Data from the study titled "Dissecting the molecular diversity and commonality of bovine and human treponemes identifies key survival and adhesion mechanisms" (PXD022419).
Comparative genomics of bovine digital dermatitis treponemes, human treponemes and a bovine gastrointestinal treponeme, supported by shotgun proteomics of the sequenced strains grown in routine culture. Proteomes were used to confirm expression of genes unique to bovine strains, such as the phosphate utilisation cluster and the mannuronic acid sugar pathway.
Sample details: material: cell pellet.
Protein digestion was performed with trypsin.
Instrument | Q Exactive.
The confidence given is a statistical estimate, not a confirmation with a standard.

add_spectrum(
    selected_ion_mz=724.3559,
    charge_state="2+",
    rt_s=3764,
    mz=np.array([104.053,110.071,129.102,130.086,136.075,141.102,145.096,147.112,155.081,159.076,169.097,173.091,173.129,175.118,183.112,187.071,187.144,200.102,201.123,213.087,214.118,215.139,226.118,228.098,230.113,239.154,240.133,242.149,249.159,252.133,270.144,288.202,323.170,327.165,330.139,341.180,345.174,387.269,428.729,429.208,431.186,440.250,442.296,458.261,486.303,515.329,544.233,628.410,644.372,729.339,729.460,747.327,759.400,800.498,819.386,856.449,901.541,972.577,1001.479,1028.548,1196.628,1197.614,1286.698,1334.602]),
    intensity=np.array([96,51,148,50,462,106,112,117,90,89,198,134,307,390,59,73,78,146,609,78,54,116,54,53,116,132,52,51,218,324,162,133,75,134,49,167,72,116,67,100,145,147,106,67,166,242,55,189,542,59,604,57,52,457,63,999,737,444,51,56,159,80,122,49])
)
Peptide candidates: {"ISDEALEDWTIR": "90%"}
Error: -1.3 ppm; Cleavages seen: 4 of 11; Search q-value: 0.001; Protein match: YARHG domain-containing protein (HMPREF9195_00975, A0AA87NMF1); Residues: 264-275; Neutral mass: 1446.697 Da; Residues the ladder does not order: D3-T10
What each peak is: 173.129 (a2) | 175.118 (y1) | 183.112 (b2-H2O) | 201.123 (b2) | 288.202 (y2) | 1334.602 (y11)
Apparently also in the isolation window: LSGTVSQNVDAQATATLQVLR, charge 3, m/z 724.72; its peaks: 387.269 (y3) | 458.261 (b5) | 515.329 (y4) | 628.410 (y5) | 729.460 (y6) | 800.498 (y7) | 901.541 (y8) | 972.577 (y9) | 1286.698 (y12)